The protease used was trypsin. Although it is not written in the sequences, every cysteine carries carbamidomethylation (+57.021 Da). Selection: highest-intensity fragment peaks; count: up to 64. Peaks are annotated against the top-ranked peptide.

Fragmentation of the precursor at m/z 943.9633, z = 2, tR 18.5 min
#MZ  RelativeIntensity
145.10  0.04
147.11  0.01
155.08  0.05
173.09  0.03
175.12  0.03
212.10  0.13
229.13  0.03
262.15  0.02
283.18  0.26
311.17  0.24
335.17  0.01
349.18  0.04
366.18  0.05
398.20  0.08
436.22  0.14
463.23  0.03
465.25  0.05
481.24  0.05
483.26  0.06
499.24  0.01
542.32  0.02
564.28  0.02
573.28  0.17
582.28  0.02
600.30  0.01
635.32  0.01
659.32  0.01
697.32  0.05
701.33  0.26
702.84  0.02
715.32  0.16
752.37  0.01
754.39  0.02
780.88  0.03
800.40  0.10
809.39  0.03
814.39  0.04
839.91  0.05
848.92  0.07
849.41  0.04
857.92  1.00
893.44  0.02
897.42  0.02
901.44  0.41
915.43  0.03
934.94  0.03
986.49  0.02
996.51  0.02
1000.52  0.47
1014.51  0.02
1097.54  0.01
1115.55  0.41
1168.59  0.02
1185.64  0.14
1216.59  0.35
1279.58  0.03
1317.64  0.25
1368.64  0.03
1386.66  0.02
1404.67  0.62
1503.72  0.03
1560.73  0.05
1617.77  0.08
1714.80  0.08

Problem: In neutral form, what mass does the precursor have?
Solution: The calculation (m/z − 1.00728) × 2 returns 1885.912 Da.

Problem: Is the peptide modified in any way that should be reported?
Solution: Yes. The peptide carries the following: deamidation on N10.

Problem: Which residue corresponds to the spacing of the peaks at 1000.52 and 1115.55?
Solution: The gap comes to 115.03. The residue that fits is asparagine (N) with deamidation, residue mass 115.03.

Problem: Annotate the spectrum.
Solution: 175.12 = y1 | 262.15 = y2 | 349.18 = y3 | 436.22 = y4 | 573.28 = y5 | 701.33 = y6 | 800.40 = y7 | 901.44 = y8 | 1000.52 = y9 | 1115.55 = y10 | 1216.59 = y11 | 1317.64 = y12 | 659.32 = y12 2+ | 1404.67 = y13 | 702.84 = y13 2+ | 1503.72 = y14 | 752.37 = y14 2+ | 780.88 = y15 2+ | 1617.77 = y16 | 809.39 = y16 2+ | 1714.80 = y17 | 857.92 = y17 2+ | 893.44 = y18 2+ | 173.09 = b2 | 483.26 = b6 | 986.49 = b11 | 1097.54 = y10-H2O | 600.30 = y11-NH3 2+ | 1386.66 = y13-H2O | 848.92 = y17-H2O 2+ | 849.41 = y17-NH3 2+ | 155.08 = b2-H2O | 366.18 = b5-H2O | 465.25 = b6-H2O | 754.39 = b9-H2O | 1168.59 = b13-H2O | 145.10 = a2 | 934.94 = parent-H2O 2+ | 212.10 = internal-PGG | 311.17 = internal-PGGV | 398.20 = internal-PGGVS

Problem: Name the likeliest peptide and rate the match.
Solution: TAPGGVSTTN[Deamidated]VTVQHSSSR (very strong)